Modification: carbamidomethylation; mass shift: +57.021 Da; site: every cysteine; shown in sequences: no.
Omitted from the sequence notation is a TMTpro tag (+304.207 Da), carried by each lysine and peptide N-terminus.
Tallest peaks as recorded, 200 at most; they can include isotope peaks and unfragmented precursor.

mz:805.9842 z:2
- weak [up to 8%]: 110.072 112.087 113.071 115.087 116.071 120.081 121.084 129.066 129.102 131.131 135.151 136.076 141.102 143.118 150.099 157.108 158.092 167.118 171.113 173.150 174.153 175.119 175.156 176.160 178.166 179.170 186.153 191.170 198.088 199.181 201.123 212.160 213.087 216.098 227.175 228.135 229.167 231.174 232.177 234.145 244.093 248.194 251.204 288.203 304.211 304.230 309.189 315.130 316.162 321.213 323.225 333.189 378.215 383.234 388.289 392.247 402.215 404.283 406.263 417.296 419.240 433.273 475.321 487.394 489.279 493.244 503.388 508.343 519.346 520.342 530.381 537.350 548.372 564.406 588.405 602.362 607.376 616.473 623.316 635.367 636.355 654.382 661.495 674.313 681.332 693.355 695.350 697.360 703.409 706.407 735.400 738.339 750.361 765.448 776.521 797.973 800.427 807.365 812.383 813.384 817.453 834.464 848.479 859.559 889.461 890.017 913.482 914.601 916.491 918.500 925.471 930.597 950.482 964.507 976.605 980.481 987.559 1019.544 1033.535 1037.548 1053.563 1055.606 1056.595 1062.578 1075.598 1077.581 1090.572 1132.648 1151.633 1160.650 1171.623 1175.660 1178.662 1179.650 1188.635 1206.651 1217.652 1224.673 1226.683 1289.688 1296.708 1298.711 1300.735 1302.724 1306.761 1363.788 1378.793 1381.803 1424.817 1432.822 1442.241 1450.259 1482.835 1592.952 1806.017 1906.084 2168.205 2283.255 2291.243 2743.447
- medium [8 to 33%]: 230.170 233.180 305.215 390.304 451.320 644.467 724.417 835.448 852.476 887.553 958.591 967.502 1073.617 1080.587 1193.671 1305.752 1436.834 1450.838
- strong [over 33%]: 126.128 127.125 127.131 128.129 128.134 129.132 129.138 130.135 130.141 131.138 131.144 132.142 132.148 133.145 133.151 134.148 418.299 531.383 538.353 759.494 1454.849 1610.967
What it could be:
* ILLDQAN(+0.98)SK, 99%
Mods: deamidation on N7; Bond coverage: 8 of 8; From protein: Laminin subunit beta-1 isoform X1 (LAMB1, A0A9F2N2G9); Position in protein: 1727-1735; Observed mass: 1609.954 Da; Residues the ladder does not order: none
Assigned peaks:
  451.320 y1
  538.353 y2
  724.417 y4
  852.476 y5
  967.502 y6
  1080.587 y7
  1193.671 y8
  418.299 b1
  531.383 b2
  644.467 b3
  759.494 b4
  887.553 b5
  958.591 b6
  1073.617 b7
  1160.650 b8
  520.342 y2-H2O
  635.367 y3-H2O
  636.355 y3-NH3
  706.407 y4-H2O
  834.464 y5-H2O
  835.448 y5-NH3
  950.482 y6-NH3
  1062.578 y7-H2O
  1175.660 y8-H2O
  1055.606 b7-H2O
  1056.595 b7-NH3
  390.304 a1
  503.388 a2
  616.473 a3
  859.559 a5
  930.597 a6
  1132.648 a8
  1610.967 precursor
  199.181 internal LL-CO
  216.098 internal DQ-CO
  227.175 internal LL
  244.093 internal DQ
  315.130 internal DQA
  305.215 cleaved tag
  126.128 reporter ion
  127.125 reporter ion
  127.131 reporter ion
  128.129 reporter ion
  128.134 reporter ion
  129.132 reporter ion
  129.138 reporter ion
  130.135 reporter ion
  130.141 reporter ion
  131.131 reporter ion
  131.138 reporter ion
  131.144 reporter ion
  132.142 reporter ion
  132.148 reporter ion
  133.145 reporter ion
  133.151 reporter ion
  134.148 reporter ion
  135.151 reporter ion

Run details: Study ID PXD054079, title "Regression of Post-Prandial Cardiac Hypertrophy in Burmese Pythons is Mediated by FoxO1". The material is from Python bivittatus. Conditions of this sample: material: heart ventricle tissue; mixed: pooled feeding timepoints (TMT multiplex). The digest was prepared with trypsin. Which instrument? Q Exactive HF-X. Fragment m/z values are singly charged equivalents where a charge could be assigned, and as recorded otherwise.